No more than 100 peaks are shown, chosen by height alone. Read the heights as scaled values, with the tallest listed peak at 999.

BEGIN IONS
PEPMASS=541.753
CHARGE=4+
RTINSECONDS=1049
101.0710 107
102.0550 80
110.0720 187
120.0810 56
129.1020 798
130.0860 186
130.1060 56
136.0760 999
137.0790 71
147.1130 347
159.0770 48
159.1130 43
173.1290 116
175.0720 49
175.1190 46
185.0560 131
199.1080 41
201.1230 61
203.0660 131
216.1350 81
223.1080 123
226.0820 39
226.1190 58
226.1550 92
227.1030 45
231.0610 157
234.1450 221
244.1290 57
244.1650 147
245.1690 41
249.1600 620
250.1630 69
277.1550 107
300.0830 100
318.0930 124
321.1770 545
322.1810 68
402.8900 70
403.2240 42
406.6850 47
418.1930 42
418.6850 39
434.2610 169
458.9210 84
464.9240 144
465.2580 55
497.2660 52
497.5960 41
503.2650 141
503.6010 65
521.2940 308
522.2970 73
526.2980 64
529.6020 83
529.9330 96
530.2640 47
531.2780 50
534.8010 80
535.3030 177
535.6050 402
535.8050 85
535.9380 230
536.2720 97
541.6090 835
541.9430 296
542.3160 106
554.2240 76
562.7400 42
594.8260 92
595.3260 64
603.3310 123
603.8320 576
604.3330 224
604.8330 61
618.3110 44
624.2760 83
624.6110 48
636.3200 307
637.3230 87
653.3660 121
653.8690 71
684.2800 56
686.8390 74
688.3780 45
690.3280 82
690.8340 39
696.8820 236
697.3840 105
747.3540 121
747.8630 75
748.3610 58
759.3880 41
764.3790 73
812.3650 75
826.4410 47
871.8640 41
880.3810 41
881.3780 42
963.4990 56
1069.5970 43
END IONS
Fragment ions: nothing assigned
Best candidate: none found
Neutral mass: 2162.983 Da

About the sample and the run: The study covers Homo sapiens and Mycobacterium tuberculosis H37Rv. Conditions of this sample: material: exhaled breath condensate; extract: total protein, trypsin digest. Peptides were generated by digestion with trypsin. MS instrument: Q Exactive HF-X.